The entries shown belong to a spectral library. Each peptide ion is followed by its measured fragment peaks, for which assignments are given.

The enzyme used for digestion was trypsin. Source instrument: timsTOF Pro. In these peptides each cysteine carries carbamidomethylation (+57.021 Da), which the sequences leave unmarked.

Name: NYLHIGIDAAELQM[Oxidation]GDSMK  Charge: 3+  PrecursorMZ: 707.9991
334.123 13 y6-NH3++
365.186 19 y3
392.199 14
463.740 22 b8++
473.170 16
477.753 13
480.207 15 y4
499.259 37 b9++
510.251 12 b4-H2O
510.599 18
520.228 13
520.257 14
528.259 19 b4
537.230 24 y5
537.245 13
541.265 12
555.264 14
557.612 12
641.336 46 b5
666.224 17
684.270 48 y6
694.303 13
698.357 23 b6
709.687 18
731.295 23
748.328 25 y7-CH4SO
795.301 56 y7-NH3
797.293 18
807.397 13
812.322 100 y7
861.407 30 y8-CH4SO
924.410 39
926.470 44 b8
990.454 13 y9-CH4SO
997.508 63 b9
1054.451 20 y9
1068.540 17 b10
1069.548 20 b10 iso1
1197.589 34 b11
1198.610 33
Posterior probability: 98%

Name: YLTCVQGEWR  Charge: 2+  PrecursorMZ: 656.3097
249.159 10 a2
262.083 3 internal TC
277.153 7 b2
361.153 3 internal TCV
361.196 15 y2
378.201 4 b3
383.221 3
487.709 3
490.235 4 y3
495.231 2
518.235 4 y8++
520.220 4 b4-H2O
523.216 3
547.261 29 y4
565.768 6 y9-H2O++
567.293 3
572.282 2
574.231 3
574.778 3 y9++
641.273 2
647.306 5 parent-H2O++
658.291 8 y5-NH3
675.277 4
675.317 72 y5
756.368 3 y6-H2O
774.387 53 y6
774.433 3
844.404 2
916.385 3
934.416 46 y7
934.444 2
936.424 19
944.454 2
945.460 3
1000.429 2
1017.451 3 y8-H2O
1018.445 4 y8-NH3
1035.463 100 y8
1045.445 2
1148.547 12 y9
Posterior probability: 99%